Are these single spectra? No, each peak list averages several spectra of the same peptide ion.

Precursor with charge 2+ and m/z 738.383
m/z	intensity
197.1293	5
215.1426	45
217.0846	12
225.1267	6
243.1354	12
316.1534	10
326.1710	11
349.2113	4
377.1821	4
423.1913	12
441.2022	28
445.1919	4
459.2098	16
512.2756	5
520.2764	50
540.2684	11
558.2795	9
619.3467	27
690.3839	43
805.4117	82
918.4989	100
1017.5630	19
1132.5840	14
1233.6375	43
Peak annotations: [(349.21, "y3"), (520.28, "y5"), (619.35, "y6"), (690.38, "y7"), (805.41, "y8"), (918.50, "y9"), (1017.56, "y10"), (1132.58, "y11"), (1233.64, "y12"), (243.14, "b2"), (459.21, "b4"), (558.28, "b5"), (225.13, "b2-H2O"), (326.17, "b3-H2O"), (441.20, "b4-H2O"), (540.27, "b5-H2O"), (215.14, "a2"), (217.08, "internal TD"), (316.15, "internal TDV")]
Best hit: EITDVLDAVGNTTK, 99%
Backbone bonds with an ion: 9 of 13

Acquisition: Biological source: Zea mays. Tandem mass spectra were obtained by CID.